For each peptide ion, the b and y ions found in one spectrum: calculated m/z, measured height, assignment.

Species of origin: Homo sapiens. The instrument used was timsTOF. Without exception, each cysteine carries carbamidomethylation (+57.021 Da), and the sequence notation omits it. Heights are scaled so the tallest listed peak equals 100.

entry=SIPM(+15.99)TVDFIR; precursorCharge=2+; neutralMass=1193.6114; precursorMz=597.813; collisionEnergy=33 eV
# mz;RelativeIntensity [%];label
288.203;50;y2
435.271;68;y3
445.212;39;b4
550.298;54;y4
649.367;57;y5
750.414;83;y6
897.450;38;y7
907.423;30;b8
994.503;100;y8
$$$$

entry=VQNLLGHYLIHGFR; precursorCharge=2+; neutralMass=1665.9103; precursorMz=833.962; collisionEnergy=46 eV
# mz;RelativeIntensity [%];label
342.177;63;b3
379.209;46;y3
455.261;56;b4
516.268;53;y4
568.345;46;b5
629.352;83;y5
742.436;24;y6
762.426;33;b7
905.499;100;y7
925.489;42;b8
1042.558;29;y8
1099.580;28;y9
1151.657;13;b10
1212.664;50;y10
1288.716;27;b11
1439.791;5;y12
$$$$

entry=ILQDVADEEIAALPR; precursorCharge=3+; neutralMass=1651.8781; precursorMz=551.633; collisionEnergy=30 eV
# mz;RelativeIntensity [%];label
385.256;44;y3
456.293;47;y4
527.330;100;y5
569.329;59;b5
640.414;23;y6
884.436;57;b8
1084.563;17;y10
$$$$

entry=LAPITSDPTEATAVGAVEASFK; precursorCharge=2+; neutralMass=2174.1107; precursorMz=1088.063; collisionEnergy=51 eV
# mz;RelativeIntensity [%];label
282.181;41;b3
294.181;38;y2
381.213;52;y3
395.265;37;b4
452.250;36;y4
496.313;59;b5
581.293;46;y5
583.345;24;b6
680.361;57;y6
698.372;100;b7
751.398;15;y7
795.425;4;b8
808.420;84;y8
896.472;18;b9
907.488;49;y9
978.525;33;y10
1025.515;14;b10
1079.573;22;y11
1096.552;17;b11
1150.610;23;y12
1197.600;8;b12
1268.637;8;b13
1279.653;12;y13
1367.705;22;b14
1380.701;13;y14
1424.727;6;b15
1477.753;36;y15
1495.764;6;b16
1592.780;12;y16
1594.832;6;b17
1679.812;5;y17
$$$$

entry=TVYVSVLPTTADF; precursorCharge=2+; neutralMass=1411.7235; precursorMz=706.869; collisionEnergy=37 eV
# mz;RelativeIntensity [%];label
281.113;81;y2
364.187;81;b3
453.198;58;y4
463.255;28;b4
550.287;51;b5
554.246;100;y5
649.356;46;b6
651.298;52;y6
762.440;54;b7
764.383;62;y7
863.451;69;y8
960.540;42;b9
1061.588;57;b10
1132.625;30;b11
1212.615;71;y11
$$$$